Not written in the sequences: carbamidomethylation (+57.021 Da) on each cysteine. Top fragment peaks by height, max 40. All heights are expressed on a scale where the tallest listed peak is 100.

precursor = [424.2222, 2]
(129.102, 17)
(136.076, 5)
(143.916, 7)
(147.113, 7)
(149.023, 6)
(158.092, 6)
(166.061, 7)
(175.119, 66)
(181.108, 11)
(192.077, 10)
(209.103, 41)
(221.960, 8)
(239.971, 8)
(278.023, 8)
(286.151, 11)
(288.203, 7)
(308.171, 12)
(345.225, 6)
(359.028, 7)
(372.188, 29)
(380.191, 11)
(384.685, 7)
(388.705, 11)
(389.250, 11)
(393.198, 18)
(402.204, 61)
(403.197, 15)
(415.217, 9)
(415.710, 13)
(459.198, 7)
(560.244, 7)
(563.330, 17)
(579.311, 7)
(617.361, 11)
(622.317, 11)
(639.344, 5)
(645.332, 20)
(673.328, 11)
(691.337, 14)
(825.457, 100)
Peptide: AHVETLR with a sodium ion in place of a proton (+21.982 Da); the site is not settled
Probability correct: 0.90
Ions assigned: 175.119: y1 +R, 288.203: y2 +L, 389.250: y3 +T, 639.344: y5 +VE(na), 388.705: y6²⁺ +H, 209.103: b2 +AH, 308.171: b3 +V, 459.198: b4 +E(na), 560.244: b5 +T, 673.328: b6 +L, 158.092: y1-NH3, 622.317: y5-NH3, 380.191: y6-NH3²⁺, 181.108: a2, 645.332: a6, 415.217: precursor-H2O²⁺, 415.710: precursor-NH3²⁺

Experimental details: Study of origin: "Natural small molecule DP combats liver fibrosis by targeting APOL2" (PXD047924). In terms of species, the sample is from Homo sapiens. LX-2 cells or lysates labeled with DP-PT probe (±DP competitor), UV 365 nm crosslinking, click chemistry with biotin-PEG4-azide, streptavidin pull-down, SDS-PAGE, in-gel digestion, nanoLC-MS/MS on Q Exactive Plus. Sample details: strain: LX-2; material: hepatic stellate cells (live-cell labeling); comparison: 20 µM DP-PT probe versus 20 µM DP-PT probe plus 100 µM DP. Enzyme used for proteolysis: trypsin. Fragmentation method: HCD.